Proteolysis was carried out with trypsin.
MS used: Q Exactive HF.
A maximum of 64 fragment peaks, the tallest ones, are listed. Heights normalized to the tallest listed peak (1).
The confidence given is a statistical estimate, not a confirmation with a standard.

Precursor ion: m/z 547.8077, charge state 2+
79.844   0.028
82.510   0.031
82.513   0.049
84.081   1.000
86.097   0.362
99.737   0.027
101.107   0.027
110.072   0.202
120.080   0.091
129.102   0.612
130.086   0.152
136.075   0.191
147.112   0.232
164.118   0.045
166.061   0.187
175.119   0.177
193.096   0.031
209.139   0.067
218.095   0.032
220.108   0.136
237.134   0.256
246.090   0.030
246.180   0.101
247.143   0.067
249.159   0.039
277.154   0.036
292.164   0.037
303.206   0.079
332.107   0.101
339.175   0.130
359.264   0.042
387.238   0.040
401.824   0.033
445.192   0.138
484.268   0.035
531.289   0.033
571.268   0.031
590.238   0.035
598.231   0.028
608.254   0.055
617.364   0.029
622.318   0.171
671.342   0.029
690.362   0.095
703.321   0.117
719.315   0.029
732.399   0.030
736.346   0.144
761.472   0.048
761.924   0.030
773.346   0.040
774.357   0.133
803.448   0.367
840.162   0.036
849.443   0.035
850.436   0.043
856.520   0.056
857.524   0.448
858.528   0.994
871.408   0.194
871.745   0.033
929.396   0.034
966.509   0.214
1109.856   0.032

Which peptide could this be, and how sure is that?
KYLTDDIVK
Confidence: 99%

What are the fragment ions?
* 84.081 = imm K-NH3
* 129.102 = y1-H2O
* 803.448 = y7
* 86.097 = imm L/I
* 147.112 = y1
* 966.509 = y8
* 136.075 = imm Y
* 130.086 = y1-NH3
* 736.346 = b6
* 445.192 = LTDD internal
* 246.180 = y2
* 332.107 = TDD internal
* 690.362 = y6
* 359.264 = y3
* 387.238 = b3-H2O
* 292.164 = b2
* 719.315 = b6-NH3
* 101.107 = a1

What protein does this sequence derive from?
Taurocyamine kinase (Smp_194770, P16641), residues 55 to 63 (shared; other genes: 1).